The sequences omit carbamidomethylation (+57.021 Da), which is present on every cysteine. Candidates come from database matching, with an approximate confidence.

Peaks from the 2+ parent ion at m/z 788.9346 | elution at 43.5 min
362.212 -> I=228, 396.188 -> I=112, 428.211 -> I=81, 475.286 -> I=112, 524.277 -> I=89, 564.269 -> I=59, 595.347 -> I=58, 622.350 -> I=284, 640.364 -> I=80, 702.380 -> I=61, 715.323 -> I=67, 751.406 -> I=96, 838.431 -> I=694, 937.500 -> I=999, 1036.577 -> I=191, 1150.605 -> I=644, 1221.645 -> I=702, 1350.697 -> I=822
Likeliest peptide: ILEANVVSEFLSQK
Est. probability: 99%
Runners-up: none
Modified residues: none
Theoretical neutral mass: 1575.8508 Da
Precursor error: +2.4 ppm
Intensity explained: 89%
Bond coverage: 9 of 13
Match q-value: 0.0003
Measured neutral mass: 1575.855 Da
Stretches of unproven order: L11-K14
Assignments: 475.29 (y4); 622.35 (y5); 751.41 (y6); 838.43 (y7); 937.50 (y8); 1036.58 (y9); 1150.61 (y10); 1221.65 (y11); 1350.70 (y12); 640.36 (b6); 524.28 (b5-NH3); 428.21 (int LEAN)

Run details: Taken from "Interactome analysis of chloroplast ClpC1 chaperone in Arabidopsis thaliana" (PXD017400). The sample analysed here came from Arabidopsis thaliana. Cleavage enzyme: trypsin. These spectra were measured on Q Exactive.